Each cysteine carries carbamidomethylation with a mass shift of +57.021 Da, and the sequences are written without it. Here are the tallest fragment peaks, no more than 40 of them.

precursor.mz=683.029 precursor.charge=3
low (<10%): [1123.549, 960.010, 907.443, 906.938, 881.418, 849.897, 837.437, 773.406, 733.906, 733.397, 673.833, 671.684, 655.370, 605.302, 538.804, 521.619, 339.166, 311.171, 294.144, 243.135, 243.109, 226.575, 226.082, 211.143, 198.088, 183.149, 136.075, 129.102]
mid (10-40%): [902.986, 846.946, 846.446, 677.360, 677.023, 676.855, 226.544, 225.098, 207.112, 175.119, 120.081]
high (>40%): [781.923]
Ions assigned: 175.119 = y1 | 538.804 = y8^2 | 676.855 = y10^2 | 733.397 = y11^2 | 781.923 = y12^2 | 846.446 = y13^2 | 902.986 = y14^2 | 960.010 = y15^2 | 243.109 = b2 | 655.370 = y5-17 | 773.406 = y12-17^2 | 837.437 = y13-18^2 | 225.098 = b2-18 | 226.082 = b2-17 | 339.166 = b3-17 | 677.023 = precursor-18^3 | 677.360 = precursor-17^3 | 183.149 = internal PL-28 | 211.143 = internal PL | 243.135 = internal LE | 120.081 = imm(F) | 136.075 = imm(Y) | 846.946 = y13^2 iso1
Assignment: QNLEPLFEQYINNLRR
ID confidence: near certain
Other candidates: nothing close
Modified residues: none; Formula: C91H143N27O27; Share of listed intensity explained: 71%; Cleavages seen: 8 of 15; Observed mass: 2046.065 Da; Residues the ladder does not order: F7-E8, Q9-R15

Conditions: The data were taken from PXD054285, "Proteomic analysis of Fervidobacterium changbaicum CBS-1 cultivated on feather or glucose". The material is from Fervidobacterium changbaicum. The sample: strain: CBS-1; genome: CP026721. Cleavage enzyme: trypsin. Source instrument: Orbitrap Exploris 480.